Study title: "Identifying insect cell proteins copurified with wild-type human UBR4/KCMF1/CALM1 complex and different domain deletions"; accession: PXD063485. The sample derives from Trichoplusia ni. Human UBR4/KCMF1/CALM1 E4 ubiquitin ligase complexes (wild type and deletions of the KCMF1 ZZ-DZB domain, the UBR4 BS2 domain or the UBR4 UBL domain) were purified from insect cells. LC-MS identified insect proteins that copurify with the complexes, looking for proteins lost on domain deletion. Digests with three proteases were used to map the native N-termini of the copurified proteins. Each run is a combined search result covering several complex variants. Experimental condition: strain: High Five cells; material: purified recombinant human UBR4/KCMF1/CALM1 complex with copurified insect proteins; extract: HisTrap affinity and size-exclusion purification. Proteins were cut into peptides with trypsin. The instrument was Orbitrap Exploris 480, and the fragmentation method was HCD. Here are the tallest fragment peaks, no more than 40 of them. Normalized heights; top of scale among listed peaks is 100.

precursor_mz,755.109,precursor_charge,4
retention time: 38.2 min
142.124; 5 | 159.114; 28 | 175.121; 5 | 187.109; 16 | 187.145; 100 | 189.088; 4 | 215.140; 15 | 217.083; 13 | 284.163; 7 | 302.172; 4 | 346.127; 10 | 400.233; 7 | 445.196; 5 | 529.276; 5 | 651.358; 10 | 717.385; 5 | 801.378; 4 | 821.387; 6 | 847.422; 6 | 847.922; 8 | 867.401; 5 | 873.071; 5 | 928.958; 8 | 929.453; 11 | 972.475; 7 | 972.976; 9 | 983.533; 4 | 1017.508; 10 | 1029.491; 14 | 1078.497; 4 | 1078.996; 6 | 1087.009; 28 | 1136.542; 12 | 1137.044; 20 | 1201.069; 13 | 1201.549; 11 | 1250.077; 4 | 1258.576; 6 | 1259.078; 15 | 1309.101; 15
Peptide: TISVTDEVDNSYNYDRKPVYEEPQR (0.99)
Share of listed intensity explained: 93%
Protein match: Uncharacterized protein LOC113498449 (LOC113498449, A0A7E5W0W7)
Fragment ions:
142.124; 5 <unassigned> | 159.114; 28 <int SV-CO> | 175.121; 5 <y1> | 187.109; 16 <int SV> | 187.145; 100 <a2> | 189.088; 4 <int TD-CO> | 215.140; 15 <b2> | 217.083; 13 <int TD> | 284.163; 7 <b3-H2O> | 302.172; 4 <b3> | 346.127; 10 <int TDE> | 400.233; 7 <y3> | 445.196; 5 <int VTDE> | 529.276; 5 <y4> | 651.358; 10 <y10²⁺> | 717.385; 5 <unassigned> | 801.378; 4 <unassigned> | 821.387; 6 <y6> | 847.422; 6 <y13²⁺> | 847.922; 8 <y13²⁺+i> | 867.401; 5 <unassigned> | 873.071; 5 <y21³⁺> | 928.958; 8 <y14²⁺> | 929.453; 11 <y14²⁺+i> | 972.475; 7 <y15²⁺> | 972.976; 9 <y15²⁺+i> | 983.533; 4 <unassigned> | 1017.508; 10 <y8> | 1029.491; 14 <y16²⁺> | 1078.497; 4 <y17-NH3²⁺> | 1078.996; 6 <y17-NH3²⁺+i> | 1087.009; 28 <y17²⁺> | 1136.542; 12 <y18²⁺> | 1137.044; 20 <y18²⁺+i> | 1201.069; 13 <y19²⁺> | 1201.549; 11 <unassigned> | 1250.077; 4 <y20-NH3²⁺> | 1258.576; 6 <y20²⁺> | 1259.078; 15 <y20²⁺+i> | 1309.101; 15 <y21²⁺>